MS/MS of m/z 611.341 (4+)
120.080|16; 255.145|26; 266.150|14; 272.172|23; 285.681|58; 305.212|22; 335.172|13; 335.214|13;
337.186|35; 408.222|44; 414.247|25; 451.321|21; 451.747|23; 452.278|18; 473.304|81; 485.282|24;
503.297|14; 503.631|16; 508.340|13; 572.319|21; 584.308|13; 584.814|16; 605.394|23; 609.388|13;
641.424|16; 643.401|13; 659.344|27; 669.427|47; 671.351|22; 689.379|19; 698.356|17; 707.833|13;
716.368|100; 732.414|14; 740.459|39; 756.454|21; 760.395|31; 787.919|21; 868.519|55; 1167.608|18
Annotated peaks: 272.172 is y2; 414.247 is y4; 485.282 is y5; 572.319 is y6; 659.344 is y7; 716.368 is y8; 408.222 is y9^2+; 1167.608 is y13; 584.308 is y13^2+; 787.919 is y18^2+; 473.304 is b2; 669.427 is b4; 740.459 is b5; 868.519 is b6; 255.145 is y2-NH3; 698.356 is y8-H2O; 266.150 is int PPA; 337.186 is int PPAA; 305.212 is tag ion; 584.814 is y13^2+ isotope
Likeliest peptide: (tmtpro)-PAPVAQPPAAAPPSAVGSSAAAPR
Match probability: 0.99
Other candidates: none found
PTMs: a TMTpro tag on the N-terminus
Chemical formula: C102[13C]7H177N29[15N]2O32
Matched intensity: 63%
Bonds covered: 12 of 23
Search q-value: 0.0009
Measured neutral mass: 2441.335 Da
Order not shown by the fragments: P1-A2, P3-V4, P7-A11, P12-A15, P23-R24

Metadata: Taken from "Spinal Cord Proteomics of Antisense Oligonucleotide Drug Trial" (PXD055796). Species: Homo sapiens. The sample: run type: fraction series; material: spinal cord tissue; extract: high-pH reversed-phase peptide fraction; fraction: 87. Peptides were generated by digestion with trypsin. The instrument was Orbitrap Astral, and the fragmentation method was HCD.